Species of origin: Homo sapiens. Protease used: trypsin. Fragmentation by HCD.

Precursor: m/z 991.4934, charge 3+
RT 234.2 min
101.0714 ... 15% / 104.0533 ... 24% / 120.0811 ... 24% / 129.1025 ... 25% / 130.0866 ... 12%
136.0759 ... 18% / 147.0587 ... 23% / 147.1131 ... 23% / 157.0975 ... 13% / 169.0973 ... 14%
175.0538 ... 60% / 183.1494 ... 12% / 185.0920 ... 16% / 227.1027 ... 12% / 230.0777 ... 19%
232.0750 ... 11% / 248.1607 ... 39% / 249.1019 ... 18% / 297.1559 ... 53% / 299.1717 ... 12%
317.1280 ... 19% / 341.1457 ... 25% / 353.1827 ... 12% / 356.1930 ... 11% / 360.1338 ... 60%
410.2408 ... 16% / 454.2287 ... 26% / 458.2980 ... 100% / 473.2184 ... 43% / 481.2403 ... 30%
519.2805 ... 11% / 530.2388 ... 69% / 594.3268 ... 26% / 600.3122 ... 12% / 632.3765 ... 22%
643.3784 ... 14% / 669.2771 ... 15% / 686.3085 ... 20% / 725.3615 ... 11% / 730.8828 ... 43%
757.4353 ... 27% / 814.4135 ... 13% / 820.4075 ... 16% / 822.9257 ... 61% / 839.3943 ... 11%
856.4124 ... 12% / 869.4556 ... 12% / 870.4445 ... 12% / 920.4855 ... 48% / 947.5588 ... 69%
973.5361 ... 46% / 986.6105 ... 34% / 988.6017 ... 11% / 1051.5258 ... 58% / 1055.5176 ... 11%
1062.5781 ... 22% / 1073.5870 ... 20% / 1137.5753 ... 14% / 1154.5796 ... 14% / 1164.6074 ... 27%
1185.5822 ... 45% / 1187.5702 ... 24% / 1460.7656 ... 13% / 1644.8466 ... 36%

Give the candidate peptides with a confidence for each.
[Carbamyl]-MGQLGLGNQTDAVPSPAQIMYNGQPITK (99%)

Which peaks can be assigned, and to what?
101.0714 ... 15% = immonium Q / 104.0533 ... 24% = immonium M / 120.0811 ... 24% = n/a / 129.1025 ... 25% = y(1)-H2O / 130.0866 ... 12% = y(1)-NH3
136.0759 ... 18% = immonium Y / 147.0587 ... 23% = a(1) / 147.1131 ... 23% = y(1) / 157.0975 ... 13% = internal PS-CO / 169.0973 ... 14% = internal PA
175.0538 ... 60% = b(1) / 183.1494 ... 12% = n/a / 185.0920 ... 16% = internal PS / 227.1027 ... 12% = n/a / 230.0777 ... 19% = n/a
232.0750 ... 11% = b(2) / 248.1607 ... 39% = y(2) / 249.1019 ... 18% = n/a / 297.1559 ... 53% = internal PAQ / 299.1717 ... 12% = internal GQL
317.1280 ... 19% = n/a / 341.1457 ... 25% = n/a / 353.1827 ... 12% = internal PSPA / 356.1930 ... 11% = internal GQLG / 360.1338 ... 60% = b(3)
410.2408 ... 16% = internal PAQI / 454.2287 ... 26% = n/a / 458.2980 ... 100% = y(4) / 473.2184 ... 43% = b(4) / 481.2403 ... 30% = internal PSPAQ
519.2805 ... 11% = n/a / 530.2388 ... 69% = b(5) / 594.3268 ... 26% = internal PSPAQI / 600.3122 ... 12% = n/a / 632.3765 ... 22% = n/a
643.3784 ... 14% = y(6) / 669.2771 ... 15% = n/a / 686.3085 ... 20% = n/a / 725.3615 ... 11% = n/a / 730.8828 ... 43% = y(13)^2+
757.4353 ... 27% = n/a / 814.4135 ... 13% = y(15)-NH3^2+ / 820.4075 ... 16% = n/a / 822.9257 ... 61% = y(15)^2+ / 839.3943 ... 11% = n/a
856.4124 ... 12% = n/a / 869.4556 ... 12% = n/a / 870.4445 ... 12% = n/a / 920.4855 ... 48% = y(8) / 947.5588 ... 69% = n/a
973.5361 ... 46% = n/a / 986.6105 ... 34% = n/a / 988.6017 ... 11% = n/a / 1051.5258 ... 58% = y(9) / 1055.5176 ... 11% = n/a
1062.5781 ... 22% = n/a / 1073.5870 ... 20% = n/a / 1137.5753 ... 14% = n/a / 1154.5796 ... 14% = n/a / 1164.6074 ... 27% = y(10)
1185.5822 ... 45% = n/a / 1187.5702 ... 24% = n/a / 1460.7656 ... 13% = y(13) / 1644.8466 ... 36% = y(15)

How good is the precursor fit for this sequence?
Error +1.7 ppm vs. calculated m/z 991.4917.